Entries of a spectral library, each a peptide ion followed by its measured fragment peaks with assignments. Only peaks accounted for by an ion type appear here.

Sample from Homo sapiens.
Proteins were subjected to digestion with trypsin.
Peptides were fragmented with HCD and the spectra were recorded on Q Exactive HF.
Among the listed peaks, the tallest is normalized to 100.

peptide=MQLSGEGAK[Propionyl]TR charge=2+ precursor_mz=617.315
86.097[20] (imm(L/I))
101.071[4] (imm(Q))
102.056[5] (imm(E))
104.054[66] (imm(M))
173.129[5] (int LS-CO)
175.121[12] (y1)
201.124[6] (int LS)
232.112[4] (a2)
242.150[5] (int QL)
243.081[21] (b2-NH3)
260.107[97] (b2)
276.168[6] (y2)
373.191[13] (b3)
460.289[6] (y3)
542.794[9] (y10-H2O(2+))
588.348[35] (y5)
717.392[10] (y6)
774.413[41] (y7)
861.445[95] (y8)
956.516[6] (y9-H2O)
974.529[100] (y9)
1085.567[9] (y10-NH3)
P(correct): 0.90